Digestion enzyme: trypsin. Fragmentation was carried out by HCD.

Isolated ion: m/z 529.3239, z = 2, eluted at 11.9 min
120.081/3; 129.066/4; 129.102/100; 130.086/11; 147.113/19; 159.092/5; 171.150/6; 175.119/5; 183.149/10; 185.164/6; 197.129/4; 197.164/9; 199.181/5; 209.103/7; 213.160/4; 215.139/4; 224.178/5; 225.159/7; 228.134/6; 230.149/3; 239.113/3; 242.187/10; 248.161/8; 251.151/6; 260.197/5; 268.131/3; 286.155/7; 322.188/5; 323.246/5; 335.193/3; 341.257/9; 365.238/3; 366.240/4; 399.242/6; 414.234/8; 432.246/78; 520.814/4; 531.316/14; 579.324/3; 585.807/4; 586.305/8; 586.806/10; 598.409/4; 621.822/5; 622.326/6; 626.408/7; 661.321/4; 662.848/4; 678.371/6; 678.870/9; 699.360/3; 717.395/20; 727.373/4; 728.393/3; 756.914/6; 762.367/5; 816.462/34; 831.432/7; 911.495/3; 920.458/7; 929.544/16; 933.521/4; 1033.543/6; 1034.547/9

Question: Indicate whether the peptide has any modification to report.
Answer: No, there is none to report.

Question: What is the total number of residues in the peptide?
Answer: The peptide has 9 residues.

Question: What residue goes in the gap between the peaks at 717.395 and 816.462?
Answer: Measured gap 99.067 versus residue mass 99.068: a match to valine (V).

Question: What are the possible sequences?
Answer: KLVWVPSTK
Posterior probability: 0.99
Other candidates: -

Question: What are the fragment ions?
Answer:
129.102 → y1-H2O
130.086 → y1-NH3
147.113 → y1
159.092 → imm(W)
185.164 → internal LV-CO
197.129 → internal VP
213.160 → internal LV
224.178 → b2-H2O
225.159 → b2-NH3
230.149 → y2-H2O
242.187 → b2
248.161 → y2
286.155 → internal VW
323.246 → b3-H2O
335.193 → y3
341.257 → b3
399.242 → internal LVW
414.234 → y4-H2O
432.246 → y4
520.814 → p-NH3^2
531.316 → y5
598.409 → a5
626.408 → b5
717.395 → y6
816.462 → y7
929.544 → y8